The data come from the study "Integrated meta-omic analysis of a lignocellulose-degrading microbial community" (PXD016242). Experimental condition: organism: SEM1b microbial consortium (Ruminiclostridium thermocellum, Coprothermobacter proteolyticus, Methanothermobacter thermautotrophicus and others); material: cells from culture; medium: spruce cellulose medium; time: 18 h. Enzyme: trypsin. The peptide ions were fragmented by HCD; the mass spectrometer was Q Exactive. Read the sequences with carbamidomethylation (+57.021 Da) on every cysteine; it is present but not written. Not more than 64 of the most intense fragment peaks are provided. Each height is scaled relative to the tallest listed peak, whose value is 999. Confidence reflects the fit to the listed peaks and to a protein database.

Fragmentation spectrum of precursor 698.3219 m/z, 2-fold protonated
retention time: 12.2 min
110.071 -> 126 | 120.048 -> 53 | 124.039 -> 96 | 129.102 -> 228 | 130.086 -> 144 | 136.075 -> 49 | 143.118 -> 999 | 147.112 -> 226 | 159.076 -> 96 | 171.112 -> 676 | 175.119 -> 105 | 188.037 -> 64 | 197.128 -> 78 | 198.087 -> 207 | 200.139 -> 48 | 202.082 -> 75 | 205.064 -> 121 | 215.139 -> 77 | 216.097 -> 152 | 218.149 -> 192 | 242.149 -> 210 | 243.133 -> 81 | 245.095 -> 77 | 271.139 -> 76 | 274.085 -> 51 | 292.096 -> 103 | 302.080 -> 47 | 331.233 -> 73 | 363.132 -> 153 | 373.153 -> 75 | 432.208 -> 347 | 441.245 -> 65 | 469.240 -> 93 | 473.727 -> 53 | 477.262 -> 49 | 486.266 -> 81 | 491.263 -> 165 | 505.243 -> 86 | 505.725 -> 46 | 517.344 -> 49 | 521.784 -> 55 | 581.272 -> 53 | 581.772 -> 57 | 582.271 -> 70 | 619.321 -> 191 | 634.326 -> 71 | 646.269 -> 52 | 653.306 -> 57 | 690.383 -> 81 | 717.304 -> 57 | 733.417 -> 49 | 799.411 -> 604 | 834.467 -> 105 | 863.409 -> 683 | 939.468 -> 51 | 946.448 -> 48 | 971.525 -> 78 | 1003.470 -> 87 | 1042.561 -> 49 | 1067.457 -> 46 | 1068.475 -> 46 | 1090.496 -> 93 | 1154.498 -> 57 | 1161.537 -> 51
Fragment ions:
| m/z | ion |
|---|---|
| 147.112 | y1+ |
| 218.149 | y2+ |
| 331.233 | y3+ |
| 491.263 | y4+ |
| 619.321 | y6+ |
| 863.409 | y8+ |
| 432.208 | y8++ |
| 505.725 | y9++ |
| 1067.457 | y10+ |
| 1154.498 | y11+ |
| 171.112 | b2+ |
| 242.149 | b3+ |
| 129.102 | y1-H2O+ |
| 130.086 | y1-NH3+ |
| 200.139 | y2-H2O+ |
| 799.411 | y8-CH4SO+ |
| 946.448 | y9-CH4SO+ |
| 473.727 | y9-CH4SO++ |
| 1003.470 | y10-CH4SO+ |
| 1090.496 | y11-CH4SO+ |
| 1161.537 | y12-CH4SO+ |
| 469.240 | b6-CH4SO+ |
| 143.118 | a2+ |
| 159.076 | int(AS) |
| 198.087 | int(ASG-H2O) |
| 205.064 | int(GM[Oxidation]) |
| 216.097 | int(ASG) |
| 245.095 | int(M[Oxidation]P) |
| 274.085 | int(SGM[Oxidation]-H2O) |
| 292.096 | int(SGM[Oxidation]) |
| 363.132 | int(ASGM[Oxidation]) |
| 373.153 | int(PM[Oxidation]GA) |
| 646.269 | int(PM[Oxidation]GACL) |
Suggested sequence: GIASGM[Oxidation]PM[Oxidation]GACLAK
Est. probability: 99%
Other contenders: none found
Mods: oxidation on M6 and oxidation on M8 | Calculated mass: 1394.6356 Da | Mass error: -4.6 ppm | Matched intensity: 75% | Cleavages seen: 10 of 13 | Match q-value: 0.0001 | Protein match: 4-aminobutyrate aminotransferase (COPRO5265_1072, B5Y9D6) | Position in protein: 287-300 | Precursor neutral mass: 1394.629 Da | Stretches of unproven order: G1-I2, P7-M8, G9-A10